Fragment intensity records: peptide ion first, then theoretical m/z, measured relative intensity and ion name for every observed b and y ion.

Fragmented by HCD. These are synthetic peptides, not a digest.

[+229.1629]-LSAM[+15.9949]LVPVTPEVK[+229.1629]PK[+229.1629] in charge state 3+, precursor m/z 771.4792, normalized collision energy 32
- (726.963,100%) (y9(2+))
- (578.379,85%) (y6(2+))
- (860.511,65%) (b6)
- (473.328,54%) (y2)
- (1155.750,46%) (y6)
- (761.443,38%) (b5)
- (1452.919,31%) (y9)
- (465.331,27%) (y4(2+))
- (628.903,27%) (y7(2+))
- (648.359,27%) (b4)
- (343.254,23%) (b1)
- (920.555,23%) (b13(2+))
- (376.276,12%) (y1)
- (501.323,12%) (b3)
- (776.497,12%) (y10(2+))
- (830.586,12%) (y3)
- (1157.680,12%) (b9)
- (1256.798,12%) (y7)
- (415.797,8%) (y3(2+))
- (430.286,8%) (b2)
- (1056.632,8%) (b8)
- (833.039,4%) (y11(2+))
- (906.557,4%) (y12(2+))
- (929.655,4%) (y4)
- (1383.776,4%) (b11)

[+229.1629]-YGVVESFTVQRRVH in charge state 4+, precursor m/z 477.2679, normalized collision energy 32
- (549.323,100%) (b3)
- (629.836,86%) (y10(2+))
- (565.315,71%) (y9(2+))
- (450.255,45%) (b2)
- (648.392,21%) (b4)
- (521.799,17%) (y8(2+))
- (448.265,15%) (y7(2+))
- (679.370,15%) (y11(2+))
- (156.077,6%) (y1)
- (393.234,4%) (b1)
- (777.434,4%) (b5)
- (397.741,3%) (y6(2+))
- (348.207,2%) (y5(2+))
- (411.246,1%) (y3)

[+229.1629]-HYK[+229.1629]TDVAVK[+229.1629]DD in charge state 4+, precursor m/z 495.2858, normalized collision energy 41
- (552.316,100%) (b5(2+))
- (368.547,55%) (b5(3+))
- (606.330,31%) (y3)
- (367.229,24%) (b1)
- (601.850,20%) (b6(2+))
- (637.369,14%) (b7(2+))
- (705.398,11%) (y4)
- (444.279,10%) (b3(2+))
- (296.522,8%) (b3(3+))
- (249.072,6%) (y2)
- (530.292,6%) (b2)
- (184.118,5%) (b1(2+))
- (330.204,5%) (b4(3+))
- (776.435,5%) (y5)
- (134.045,4%) (y1)
- (577.357,4%) (b9(3+))
- (401.569,3%) (b6(3+))
- (494.803,3%) (b4(2+))
- (265.650,2%) (b2(2+))
- (686.903,2%) (b8(2+))